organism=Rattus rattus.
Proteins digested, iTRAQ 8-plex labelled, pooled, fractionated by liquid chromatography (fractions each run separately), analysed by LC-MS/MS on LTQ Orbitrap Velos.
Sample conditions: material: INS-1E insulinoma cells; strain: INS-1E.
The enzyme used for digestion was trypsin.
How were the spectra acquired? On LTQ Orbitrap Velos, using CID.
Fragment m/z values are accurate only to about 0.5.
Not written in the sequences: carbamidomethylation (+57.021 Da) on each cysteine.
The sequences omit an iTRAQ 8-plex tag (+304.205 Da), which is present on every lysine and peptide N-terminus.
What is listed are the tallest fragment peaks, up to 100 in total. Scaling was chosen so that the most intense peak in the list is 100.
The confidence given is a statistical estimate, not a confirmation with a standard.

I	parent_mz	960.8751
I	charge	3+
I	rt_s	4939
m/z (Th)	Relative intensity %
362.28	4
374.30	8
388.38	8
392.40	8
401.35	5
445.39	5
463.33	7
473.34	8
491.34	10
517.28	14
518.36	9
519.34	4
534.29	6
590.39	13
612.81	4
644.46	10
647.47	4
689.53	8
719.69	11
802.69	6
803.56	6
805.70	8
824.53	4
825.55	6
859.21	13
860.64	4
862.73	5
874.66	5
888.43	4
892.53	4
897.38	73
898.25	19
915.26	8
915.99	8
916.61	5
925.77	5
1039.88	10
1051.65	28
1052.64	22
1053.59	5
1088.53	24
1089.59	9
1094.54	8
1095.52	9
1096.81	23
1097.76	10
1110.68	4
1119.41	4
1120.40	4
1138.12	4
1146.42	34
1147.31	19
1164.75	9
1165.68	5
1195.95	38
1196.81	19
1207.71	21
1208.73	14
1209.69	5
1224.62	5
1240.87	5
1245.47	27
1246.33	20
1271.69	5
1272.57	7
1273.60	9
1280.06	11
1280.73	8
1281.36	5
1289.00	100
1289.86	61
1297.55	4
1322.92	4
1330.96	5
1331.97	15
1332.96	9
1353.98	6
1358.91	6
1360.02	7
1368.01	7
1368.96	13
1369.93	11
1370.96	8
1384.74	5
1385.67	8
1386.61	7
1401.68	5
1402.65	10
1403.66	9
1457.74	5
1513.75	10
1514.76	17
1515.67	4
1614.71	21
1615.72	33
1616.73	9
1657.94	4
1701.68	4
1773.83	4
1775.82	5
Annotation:
401.35 → y3 +LLR
644.46 → y5 +NE
874.66 → y7 +TE
1224.62 → y10 +PPR
612.81 → y10++
719.69 → y12++ +NV
897.38 → y15++ +LLE
1039.88 → y18++ +GID
1096.81 → y19++ +N
1146.42 → y20++ +V
1195.95 → y21++ +V
1245.47 → y22++ +V
392.40 → b1 +S
491.34 → b2 +V
590.39 → b3 +V
689.53 → b4 +V
803.56 → b5 +N
860.64 → b6 +G
1088.53 → b8 +ID
1119.41 → b18++
1240.87 → b20++ +NE
1353.98 → b22++ +LL
1207.71 → y10-NH3
473.34 → b2-H2O
463.33 → a2
1089.59 → b8 iso1
1208.73 → y10-NH3 iso1
Best candidate: SVVVNGIDLLENVPPRTENELLR, high
Modifications: only the fixed ones
Molecular formula: C119[13C]7H214N35[15N]O40
Theoretical neutral mass: 2879.6023 Da
Explained intensity: 34%
Bond coverage: 13 of 22
From protein: Coronin (Coro2b, F1LMV9)
Position in protein: 418-440
Neutral mass: 2879.603 Da
Stretches of unproven order: I7-D8, L9-E11, N12-V13, P14-R16, T17-E18, N19-E20